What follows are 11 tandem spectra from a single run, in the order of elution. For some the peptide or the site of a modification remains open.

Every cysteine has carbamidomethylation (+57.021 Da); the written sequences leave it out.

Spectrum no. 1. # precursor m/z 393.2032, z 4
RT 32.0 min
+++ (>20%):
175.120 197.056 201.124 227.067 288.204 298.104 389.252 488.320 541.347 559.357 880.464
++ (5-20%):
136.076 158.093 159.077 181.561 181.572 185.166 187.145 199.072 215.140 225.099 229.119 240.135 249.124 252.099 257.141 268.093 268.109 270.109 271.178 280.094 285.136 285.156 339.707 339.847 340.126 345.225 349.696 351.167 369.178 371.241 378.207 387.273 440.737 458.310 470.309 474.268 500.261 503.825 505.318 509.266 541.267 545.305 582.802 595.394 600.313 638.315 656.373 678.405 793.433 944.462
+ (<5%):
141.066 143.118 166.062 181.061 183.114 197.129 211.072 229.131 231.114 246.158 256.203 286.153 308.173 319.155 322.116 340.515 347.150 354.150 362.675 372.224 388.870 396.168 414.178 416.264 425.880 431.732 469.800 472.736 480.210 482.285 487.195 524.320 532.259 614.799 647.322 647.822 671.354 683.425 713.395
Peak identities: imm. K(ac) = 143.118, y1-NH3 = 158.093, y1 = 175.120, a2 = 185.166, y2-NH3 = 271.178, y2 = 288.204, y7-CH4SO(2+) = 440.737, y3 = 458.310, y7(2+) = 472.736, y8-CH4SO(2+) = 509.266, y8-H2O(2+) = 532.259, y8(2+) = 541.267, y4-CH4SO = 541.347, y9-CH4SO(2+) = 582.802, y9(2+) = 614.799, y5-CH4SO = 678.405, y6-CH4SO = 793.433, y7-CH4SO = 880.464, y7 = 944.462
Candidate peptides:
1. IVEFHSDHM(+15.99)K(+42.01)IR: 80%

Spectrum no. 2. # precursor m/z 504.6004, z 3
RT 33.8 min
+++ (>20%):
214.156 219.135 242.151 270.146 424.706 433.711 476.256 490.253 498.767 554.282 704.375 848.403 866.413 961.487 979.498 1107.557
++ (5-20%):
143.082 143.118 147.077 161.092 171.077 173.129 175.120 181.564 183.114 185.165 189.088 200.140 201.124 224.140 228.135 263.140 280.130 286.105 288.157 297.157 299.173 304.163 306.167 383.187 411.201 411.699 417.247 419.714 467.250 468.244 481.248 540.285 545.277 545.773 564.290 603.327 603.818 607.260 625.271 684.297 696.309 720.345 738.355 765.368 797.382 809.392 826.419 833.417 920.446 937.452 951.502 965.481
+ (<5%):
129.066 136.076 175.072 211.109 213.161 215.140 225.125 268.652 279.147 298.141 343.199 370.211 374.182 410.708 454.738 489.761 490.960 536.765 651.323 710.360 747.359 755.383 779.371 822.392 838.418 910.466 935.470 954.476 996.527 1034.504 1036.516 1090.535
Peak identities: internal-AG = 129.066, a1 = 143.118, internal-ST-CO = 161.092, internal-ST-H2O = 171.077, internal-ST = 189.088, internal-QV-CO = 200.140, y2-H2O = 201.124, a2 = 214.156, internal-TL = 215.140, y2 = 219.135, b2-H2O = 224.140, b2-NH3 = 225.125, internal-QV = 228.135, b2 = 242.151, y3-H2O = 288.157, b3 = 299.173, y3 = 306.167, internal-TLQ = 343.199, b4 = 370.211, b8-H2O(2+) = 374.182, b8(2+) = 383.187, b9-H2O(2+) = 424.706, b9(2+) = 433.711, b10-H2O(2+) = 481.248, b10(2+) = 490.253, b11-H2O(2+) = 545.277, b11-NH3(2+) = 545.773, b11(2+) = 554.282, b6 = 564.290, b12(2+) = 603.818, b7 = 651.323, b8-H2O = 747.359, b8 = 765.368, a9 = 838.418, b9-H2O = 848.403, b9 = 866.413, a10 = 951.502, b10-H2O = 961.487, b10 = 979.498, b11-NH3 = 1090.535, b11 = 1107.557
Candidate peptides:
1. K(+42.01)AGAGHSNTLQVSTV: 98%
Precursor mass error: +3.6 ppm
Bonds covered: 11 of 14
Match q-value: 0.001

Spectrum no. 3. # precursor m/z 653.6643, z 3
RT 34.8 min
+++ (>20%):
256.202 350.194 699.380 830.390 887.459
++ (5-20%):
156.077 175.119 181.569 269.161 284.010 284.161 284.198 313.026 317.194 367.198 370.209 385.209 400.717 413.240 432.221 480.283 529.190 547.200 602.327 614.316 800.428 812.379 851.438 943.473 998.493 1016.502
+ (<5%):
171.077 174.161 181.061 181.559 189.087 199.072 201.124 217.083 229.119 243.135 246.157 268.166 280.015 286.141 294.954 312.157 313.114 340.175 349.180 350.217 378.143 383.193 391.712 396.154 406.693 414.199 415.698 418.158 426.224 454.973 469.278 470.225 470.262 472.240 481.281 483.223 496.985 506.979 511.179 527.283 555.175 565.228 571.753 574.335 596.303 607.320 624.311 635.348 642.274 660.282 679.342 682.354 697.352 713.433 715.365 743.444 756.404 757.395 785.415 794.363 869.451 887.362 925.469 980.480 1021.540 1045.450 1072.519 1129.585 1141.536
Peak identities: internal-ST-H2O = 171.077, y1 = 175.119, internal-ST = 189.087, internal-TD-H2O = 199.072, internal-DI-CO = 201.124, internal-TD = 217.083, internal-DI = 229.119, internal-IE = 243.135, y2 = 246.157, a2 = 256.202, internal-PK(+42.01) = 268.166, b2 = 284.198, internal-K(+42.01)D = 286.141, y3 = 317.194, b7-H2O(2+) = 349.180, y6(2+) = 350.194, internal-PK(+42.01)D = 383.193, y7-H2O(2+) = 391.712, y7(2+) = 400.717, b8-H2O(2+) = 406.693, b3 = 413.240, b8(2+) = 415.698, y4 = 432.221, b4 = 470.262, b9(2+) = 472.240, b5 = 527.283, b6-H2O = 596.303, y5 = 602.327, b6 = 614.316, y6-NH3 = 682.354, b7-H2O = 697.352, y6 = 699.380, b7 = 715.365, y7 = 800.428, b8-H2O = 812.379, b8 = 830.390, y8-H2O = 869.451, y8 = 887.459, b9-H2O = 925.469, b9 = 943.473, y9-H2O = 998.493, y9 = 1016.502, b10 = 1072.519, y10 = 1129.585, b11-H2O = 1141.536
Candidate peptides:
1. K(+42.01)IEGGSTDIESTPK(+42.01)DAAR: 75%

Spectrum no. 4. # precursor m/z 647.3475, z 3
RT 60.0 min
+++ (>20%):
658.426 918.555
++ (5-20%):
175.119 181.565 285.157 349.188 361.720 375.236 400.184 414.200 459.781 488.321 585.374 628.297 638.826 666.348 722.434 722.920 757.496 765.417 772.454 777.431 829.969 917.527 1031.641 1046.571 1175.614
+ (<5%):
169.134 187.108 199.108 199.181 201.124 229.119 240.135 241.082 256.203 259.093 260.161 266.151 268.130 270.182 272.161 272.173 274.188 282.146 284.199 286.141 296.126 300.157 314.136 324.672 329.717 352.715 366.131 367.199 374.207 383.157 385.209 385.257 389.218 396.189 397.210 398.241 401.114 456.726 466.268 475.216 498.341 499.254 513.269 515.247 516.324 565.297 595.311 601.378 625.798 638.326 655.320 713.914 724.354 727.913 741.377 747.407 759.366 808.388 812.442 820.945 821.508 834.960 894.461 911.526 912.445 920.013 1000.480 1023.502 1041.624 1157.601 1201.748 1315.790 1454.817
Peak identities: y1 = 175.119, b3(2+) = 199.108, internal-PPA = 266.151, a2 = 272.161, y2 = 274.188, b2-H2O = 282.146, b2 = 300.157, b6-H2O(2+) = 324.672, y5(2+) = 329.717, internal-PPAT = 367.199, b7-H2O(2+) = 374.207, y3 = 375.236, b3 = 397.210, internal-PPATV = 466.268, y4 = 488.321, b5 = 565.297, internal-PPATVE = 595.311, y5 = 658.426, b6 = 666.348, b7-H2O = 747.407, y6 = 757.496, b7 = 765.417, y14(2+) = 820.945, b8 = 894.461, y7 = 917.527, b9 = 1023.502, y8 = 1046.571, y9-H2O = 1157.601, y9 = 1175.614
Candidate peptides:
1. K(+42.01)EPPATVEECVK(+42.01)LTVR: 90%
Precursor mass error: +6.3 ppm
Bonds covered: 13 of 15
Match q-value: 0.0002

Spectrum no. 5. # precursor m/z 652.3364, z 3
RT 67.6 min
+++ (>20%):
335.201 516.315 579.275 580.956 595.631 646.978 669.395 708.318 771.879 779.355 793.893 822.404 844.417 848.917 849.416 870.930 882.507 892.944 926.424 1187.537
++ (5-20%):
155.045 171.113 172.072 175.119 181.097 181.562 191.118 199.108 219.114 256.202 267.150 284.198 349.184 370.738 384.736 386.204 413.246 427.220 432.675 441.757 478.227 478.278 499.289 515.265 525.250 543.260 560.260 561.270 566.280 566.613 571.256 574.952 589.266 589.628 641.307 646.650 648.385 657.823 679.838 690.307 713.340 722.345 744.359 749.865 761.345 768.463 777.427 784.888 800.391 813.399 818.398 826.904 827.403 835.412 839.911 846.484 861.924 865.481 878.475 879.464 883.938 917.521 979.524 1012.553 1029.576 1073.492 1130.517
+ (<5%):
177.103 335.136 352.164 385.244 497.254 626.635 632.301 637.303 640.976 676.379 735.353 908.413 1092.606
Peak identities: y1 = 175.119, internal-FA-CO = 191.118, internal-FA = 219.114, a2 = 256.202, b2 = 284.198, b5(2+) = 335.201, y3 = 349.184, internal-GFF = 352.164, b6(2+) = 384.736, b3 = 385.244, internal-TNK(+42.01) = 386.204, b7(2+) = 413.246, b8(2+) = 441.757, y4 = 478.227, b4 = 499.289, y5-H2O = 561.270, y5 = 579.275, y16(3+) = 595.631, b5 = 669.395, y6-H2O = 690.307, y6 = 708.318, y7-H2O = 761.345, b6 = 768.463, y7 = 779.355, y15-H2O(2+) = 827.403, b8-NH3 = 865.481, b8 = 882.507, y16-H2O(2+) = 883.938, y16(2+) = 892.944, y8-H2O = 908.413, y8 = 926.424, b9-NH3 = 1012.553, b9 = 1029.576, y9 = 1073.492, y10 = 1130.517, y11 = 1187.537
Candidate peptides:
1. K(+42.01)ITNK(+42.01)VGGFFAETESSR: 80%
2. (+42.01)-KITNK(+42.01)VGGFFAETESSR: 5%

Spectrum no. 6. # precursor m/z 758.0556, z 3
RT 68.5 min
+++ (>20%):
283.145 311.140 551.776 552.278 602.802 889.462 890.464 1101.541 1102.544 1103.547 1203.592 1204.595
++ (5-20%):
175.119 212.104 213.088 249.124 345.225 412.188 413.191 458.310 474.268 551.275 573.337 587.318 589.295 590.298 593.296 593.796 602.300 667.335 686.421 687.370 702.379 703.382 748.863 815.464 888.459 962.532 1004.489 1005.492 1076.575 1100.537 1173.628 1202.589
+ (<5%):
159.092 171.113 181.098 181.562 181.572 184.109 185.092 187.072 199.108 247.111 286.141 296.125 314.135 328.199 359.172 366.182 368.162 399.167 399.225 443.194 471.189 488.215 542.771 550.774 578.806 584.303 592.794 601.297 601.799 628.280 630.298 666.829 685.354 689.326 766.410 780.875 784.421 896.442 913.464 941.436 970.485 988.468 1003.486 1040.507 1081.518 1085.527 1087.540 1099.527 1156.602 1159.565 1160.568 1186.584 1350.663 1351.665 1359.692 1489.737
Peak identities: y1 = 175.119, b2 = 286.141, y2-NH3 = 328.199, y2 = 345.225, b3 = 399.225, y3 = 458.310, y4 = 573.337, y9-NH3(2+) = 578.806, b5 = 584.303, y9(2+) = 587.318, b6 = 685.354, y5 = 686.421, b7-H2O = 766.410, b7 = 784.421, y6 = 815.464, b8-NH3 = 896.442, b8 = 913.464, y7 = 962.532, b9 = 970.485, y8 = 1076.575, b10-H2O = 1081.518, b10 = 1099.527, y9-NH3 = 1156.602, y9 = 1173.628, y11 = 1359.692
Candidate peptides:
1. K(+42.01)DLGQTVEGEPNFEIDIK(+42.01)R: 90%
Precursor mass error: +2.9 ppm
Bonds covered: 16 of 18
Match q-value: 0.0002

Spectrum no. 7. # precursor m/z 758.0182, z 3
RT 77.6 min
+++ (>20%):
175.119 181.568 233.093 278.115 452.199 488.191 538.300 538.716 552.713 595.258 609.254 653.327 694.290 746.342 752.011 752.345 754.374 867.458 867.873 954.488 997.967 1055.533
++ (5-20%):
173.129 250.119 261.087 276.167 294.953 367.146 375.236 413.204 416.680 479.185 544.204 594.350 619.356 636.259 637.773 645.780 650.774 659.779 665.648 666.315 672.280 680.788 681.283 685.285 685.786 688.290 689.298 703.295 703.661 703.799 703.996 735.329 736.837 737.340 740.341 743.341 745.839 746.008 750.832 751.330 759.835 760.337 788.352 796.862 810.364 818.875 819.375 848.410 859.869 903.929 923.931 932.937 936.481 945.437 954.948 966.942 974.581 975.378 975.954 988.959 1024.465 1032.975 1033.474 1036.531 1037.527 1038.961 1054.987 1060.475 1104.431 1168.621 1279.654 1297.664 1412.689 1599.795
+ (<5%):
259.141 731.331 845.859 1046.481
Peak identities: y1 = 175.119, a2 = 250.119, y2-NH3 = 259.141, b2-NH3 = 261.087, y2 = 276.167, b2 = 278.115, y3 = 375.236, b8-H2O(2+) = 479.185, b8(2+) = 488.191, y4 = 538.300, b9-NH3(2+) = 544.204, b9(2+) = 552.713, b10(2+) = 609.254, b11-H2O(2+) = 650.774, y5 = 653.327, b11(2+) = 659.779, y17(3+) = 665.648, b12-H2O(2+) = 694.290, b12(2+) = 703.295, y18(3+) = 703.661, b12(2+) isotope = 703.799, y18(3+) isotope = 703.996, y6-NH3 = 737.340, b13-H2O(2+) = 750.832, b13-NH3(2+) = 751.330, parent-H2O(3+) = 752.011, parent-NH3(3+) = 752.345, y6 = 754.374, b13(2+) = 759.835, b13(2+) isotope = 760.337, b14(2+) = 810.364, b15-H3PO4(2+) = 818.875, b15-H3PO4(2+) isotope = 819.375, y7 = 867.458, b15(2+) = 867.873, y15(2+) = 903.929, y8-H2O = 936.481, y16-H2O(2+) = 945.437, y8 = 954.488, b8 = 975.378, y17-H2O(2+) = 988.959, y17(2+) = 997.967, y9-H2O = 1037.527, y18-NH3(2+) = 1046.481, y18(2+) = 1054.987, y9 = 1055.533, b9 = 1104.431, y10 = 1168.621, y11-H2O = 1279.654, y11 = 1297.664, y12 = 1412.689
Candidate peptides:
1. YNSTKS(+79.97)VDELTSLTDYVTR: 80%
2. YNS(+79.97)TKSVDELTSLTDYVTR: 10%
3. YNST(+79.97)KSVDELTSLTDYVTR: 5%

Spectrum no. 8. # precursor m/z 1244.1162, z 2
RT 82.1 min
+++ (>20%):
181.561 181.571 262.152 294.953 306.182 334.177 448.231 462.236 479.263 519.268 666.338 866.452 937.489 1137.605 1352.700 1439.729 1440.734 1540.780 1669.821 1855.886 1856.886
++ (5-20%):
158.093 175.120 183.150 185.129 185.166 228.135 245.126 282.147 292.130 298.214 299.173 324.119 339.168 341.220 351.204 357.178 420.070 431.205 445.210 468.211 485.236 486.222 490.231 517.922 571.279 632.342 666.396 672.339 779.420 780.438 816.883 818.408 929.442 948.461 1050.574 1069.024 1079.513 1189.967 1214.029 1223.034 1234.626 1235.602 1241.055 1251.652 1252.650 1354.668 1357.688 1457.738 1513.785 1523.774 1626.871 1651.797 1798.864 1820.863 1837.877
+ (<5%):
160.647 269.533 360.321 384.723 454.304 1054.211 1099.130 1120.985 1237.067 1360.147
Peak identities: y1-NH3 = 158.093, y1 = 175.120, internal-IA = 185.129, internal-K(+42.01)G = 228.135, y2-NH3 = 245.126, y2 = 262.152, internal-YQ = 292.130, internal-QK(+42.01) = 299.173, a2 = 306.182, b2 = 334.177, internal-K(+42.01)GE-H2O = 339.168, internal-K(+42.01)GE = 357.178, y3-NH3 = 431.205, b3-NH3 = 445.210, y3 = 448.231, b3 = 462.236, internal-QK(+42.01)GE = 485.236, internal-K(+42.01)GEE = 486.222, y4 = 519.268, b4 = 632.342, y5 = 666.338, b5-NH3 = 672.339, y6 = 779.420, b6 = 818.408, y7 = 866.452, b7-H2O = 929.442, y8 = 937.489, y9 = 1050.574, y19-NH3(2+) = 1069.024, y10 = 1137.605, y11-NH3 = 1234.626, parent-NH3(2+) = 1235.602, y11 = 1251.652, y11 isotope = 1252.650, y12 = 1352.700, y13 = 1439.729, y13 isotope = 1440.734, y14 = 1540.780, y15-H2O = 1651.797, y15 = 1669.821, y16 = 1798.864, y17-H2O = 1837.877, y17 = 1855.886, y17 isotope = 1856.886
Candidate peptides:
1. K(+42.01)YQK(+42.01)GEETSTNSIASIFAWSR: 80%
2. (+42.01)-KYQK(+42.01)GEETSTNSIASIFAWSR: 5%

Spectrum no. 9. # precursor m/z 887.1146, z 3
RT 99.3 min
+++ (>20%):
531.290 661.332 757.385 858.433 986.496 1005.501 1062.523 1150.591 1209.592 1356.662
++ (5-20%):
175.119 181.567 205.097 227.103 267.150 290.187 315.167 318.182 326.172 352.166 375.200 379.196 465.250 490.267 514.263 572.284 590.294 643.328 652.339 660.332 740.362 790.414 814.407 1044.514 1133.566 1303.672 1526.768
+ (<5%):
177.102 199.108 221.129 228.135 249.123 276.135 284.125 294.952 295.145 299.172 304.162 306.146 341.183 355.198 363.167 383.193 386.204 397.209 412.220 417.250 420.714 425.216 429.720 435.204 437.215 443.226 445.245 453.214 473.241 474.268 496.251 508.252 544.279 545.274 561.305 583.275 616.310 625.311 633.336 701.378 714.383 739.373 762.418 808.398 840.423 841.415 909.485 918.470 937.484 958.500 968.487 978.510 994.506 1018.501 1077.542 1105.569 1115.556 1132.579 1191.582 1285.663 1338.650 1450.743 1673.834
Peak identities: y1 = 175.119, a2 = 177.102, internal-TP = 199.108, b2 = 205.097, internal-FT-CO = 221.129, internal-PE = 227.103, internal-GK(+42.01) = 228.135, internal-FT = 249.123, internal-FF-CO = 267.150, b3 = 276.135, internal-PEG = 284.125, internal-FK(+42.01)-CO = 290.187, internal-FF = 295.145, internal-GK(+42.01)A = 299.172, y2 = 304.162, internal-GFT = 306.146, internal-SGK(+42.01) = 315.167, internal-FK(+42.01) = 318.182, internal-PEV = 326.172, internal-FFG = 352.166, b4 = 363.167, y3 = 375.200, y7(2+) = 379.196, internal-PEGV = 383.193, internal-ASGK(+42.01) = 386.204, internal-APEV = 397.209, internal-VFK(+42.01) = 417.250, y8-H2O(2+) = 420.714, y8(2+) = 429.720, internal-FGFT = 453.214, internal-FK(+42.01)F = 465.250, internal-PEVF = 473.241, y4 = 474.268, y5-NH3 = 514.263, y5 = 531.290, b6-H2O = 572.284, internal-PEGVAE = 583.275, b6 = 590.294, a7 = 633.336, b12(2+) = 652.339, y6 = 660.332, b7 = 661.332, y7-H2O = 739.373, y7 = 757.385, internal-PEVFK(+42.01)F = 790.414, y8-H2O = 840.423, y8 = 858.433, a10 = 958.500, b10-H2O = 968.487, b10 = 986.496, y9 = 1005.501, y10-H2O = 1044.514, y10 = 1062.523, a11 = 1105.569, b11-H2O = 1115.556, b11 = 1133.566, y11-H2O = 1191.582, y11 = 1209.592, b12-H2O = 1285.663, b12 = 1303.672, y12-H2O = 1338.650, y12 = 1356.662, b13 = 1450.743, y13 = 1526.768, y14 = 1673.834
Candidate peptides:
1. FGASGK(+42.01)APEVFK(+42.01)FFGFTPEGVAER: 85%
Precursor mass error: +3.8 ppm
Bonds covered: 19 of 23
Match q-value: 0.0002

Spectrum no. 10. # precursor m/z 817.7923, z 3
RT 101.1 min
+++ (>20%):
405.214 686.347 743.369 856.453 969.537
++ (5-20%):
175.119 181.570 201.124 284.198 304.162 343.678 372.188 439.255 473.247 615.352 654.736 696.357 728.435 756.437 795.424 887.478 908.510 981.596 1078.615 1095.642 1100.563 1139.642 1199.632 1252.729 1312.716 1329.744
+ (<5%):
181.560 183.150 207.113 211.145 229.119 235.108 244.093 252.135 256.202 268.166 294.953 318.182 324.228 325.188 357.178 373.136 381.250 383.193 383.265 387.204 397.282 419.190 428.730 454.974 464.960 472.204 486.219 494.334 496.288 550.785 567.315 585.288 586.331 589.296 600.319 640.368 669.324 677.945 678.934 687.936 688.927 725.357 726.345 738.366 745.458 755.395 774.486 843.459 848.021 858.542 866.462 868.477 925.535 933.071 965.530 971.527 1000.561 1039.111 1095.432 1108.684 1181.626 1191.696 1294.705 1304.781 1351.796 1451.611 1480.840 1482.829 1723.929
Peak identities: y1 = 175.119, internal-PI-CO = 183.150, internal-ID-CO = 201.124, a2 = 207.113, internal-PI = 211.145, internal-ID = 229.119, b2 = 235.108, internal-DQ = 244.093, internal-LK(+42.01)-CO = 256.202, internal-K(+42.01)P = 268.166, internal-LK(+42.01) = 284.198, y2 = 304.162, internal-FK(+42.01) = 318.182, internal-PII = 324.228, internal-GPK(+42.01) = 325.188, y5(2+) = 343.678, internal-IDQ = 357.178, y6(2+) = 372.188, internal-DQE = 373.136, internal-K(+42.01)PI = 381.250, internal-PK(+42.01)D = 383.193, internal-VLK(+42.01) = 383.265, b3-H2O = 387.204, internal-LK(+42.01)L = 397.282, b3 = 405.214, y3 = 419.190, y7(2+) = 428.730, internal-PIID = 439.255, internal-DQEV = 472.204, internal-IDQE = 486.219, internal-K(+42.01)PII = 494.334, b9(2+) = 550.785, internal-PIIDQ = 567.315, y4 = 589.296, b10(2+) = 600.319, b5 = 615.352, y5-NH3 = 669.324, y5 = 686.347, internal-PIIDQE = 696.357, y6-H2O = 725.357, y6-NH3 = 726.345, b6 = 728.435, y6 = 743.369, b7 = 843.459, y7 = 856.453, y8 = 969.537, b8 = 971.527, b9 = 1100.563, y9 = 1139.642, b10-H2O = 1181.626, b10 = 1199.632, y10 = 1252.729, b11-H2O = 1294.705, b11 = 1312.716, y11 = 1351.796, y12 = 1480.840, b12 = 1482.829, y14 = 1723.929
Candidate peptides:
1. SFK(+42.01)PIIDQEVLK(+42.01)LLGPK(+42.01)DER: 90%
Precursor mass error: +5.3 ppm
Bonds covered: 17 of 19
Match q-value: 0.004

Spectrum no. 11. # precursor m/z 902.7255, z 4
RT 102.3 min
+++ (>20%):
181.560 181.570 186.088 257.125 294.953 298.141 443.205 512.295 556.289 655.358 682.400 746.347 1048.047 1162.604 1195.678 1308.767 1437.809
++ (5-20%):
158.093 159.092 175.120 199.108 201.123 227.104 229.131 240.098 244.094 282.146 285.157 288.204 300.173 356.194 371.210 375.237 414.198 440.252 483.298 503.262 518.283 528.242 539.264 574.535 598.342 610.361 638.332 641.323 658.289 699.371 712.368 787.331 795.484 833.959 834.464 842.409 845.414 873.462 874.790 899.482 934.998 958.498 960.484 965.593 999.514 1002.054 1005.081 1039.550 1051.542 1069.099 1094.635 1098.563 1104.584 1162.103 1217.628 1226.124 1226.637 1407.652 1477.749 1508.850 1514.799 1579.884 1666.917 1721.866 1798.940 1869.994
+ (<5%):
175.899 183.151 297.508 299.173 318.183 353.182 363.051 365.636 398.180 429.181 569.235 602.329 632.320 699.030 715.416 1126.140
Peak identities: a2 = 158.093, imm. W = 159.092, y1 = 175.120, b2 = 186.088, internal-PE-CO = 199.108, internal-SI = 201.123, internal-PE = 227.104, a3 = 229.131, b3-NH3 = 240.098, internal-QD = 244.094, b3 = 257.125, internal-NK(+42.01) = 285.157, y2 = 288.204, internal-PEA = 298.141, internal-K(+42.01)Q = 299.173, internal-WL = 300.173, internal-VFA = 318.183, internal-ANK(+42.01) = 356.194, internal-AWL = 371.210, y3 = 375.237, internal-K(+42.01)QD = 414.198, internal-PEAM = 429.181, b4 = 443.205, y8(2+) = 483.298, internal-FANK(+42.01) = 503.262, y4 = 512.295, internal-NK(+42.01)QD = 528.242, b5-NH3 = 539.264, b5 = 556.289, y10(2+) = 598.342, b6-NH3 = 638.332, b6 = 655.358, y6 = 682.400, y19(3+) = 699.030, y7 = 795.484, y15(2+) = 833.959, y15(2+) isotope = 834.464, b8 = 873.462, y16(2+) = 899.482, y17(2+) = 934.998, y8 = 965.593, y18(2+) = 999.514, y19(2+) = 1048.047, y9 = 1094.635, y20(2+) = 1104.584, y21(2+) = 1162.103, y21(2+) isotope = 1162.604, y10 = 1195.678, y22-NH3(2+) = 1217.628, y22(2+) = 1226.124, y11 = 1308.767, y12 = 1437.809, y13 = 1508.850, y14 = 1579.884, y15 = 1666.917, b15-H2O = 1721.866
Candidate peptides:
1. NAAWLVFANK(+42.01)QDLPEAMSAAEITEK(+42.01)LGLHSIR: 90%
Precursor mass error: +6.2 ppm
Bonds covered: 27 of 31
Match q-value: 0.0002

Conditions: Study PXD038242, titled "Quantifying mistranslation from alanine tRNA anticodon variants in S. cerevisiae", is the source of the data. This one is from Saccharomyces cerevisiae. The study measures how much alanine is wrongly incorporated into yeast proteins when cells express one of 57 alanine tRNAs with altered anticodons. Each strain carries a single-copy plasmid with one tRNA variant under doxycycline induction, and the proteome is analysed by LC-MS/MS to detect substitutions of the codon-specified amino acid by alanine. Conditions of this sample: material: cells; medium: medium lacking leucine and uracil. enzyme=trypsin. Fragmentation: HCD; instrument: Orbitrap Eclipse.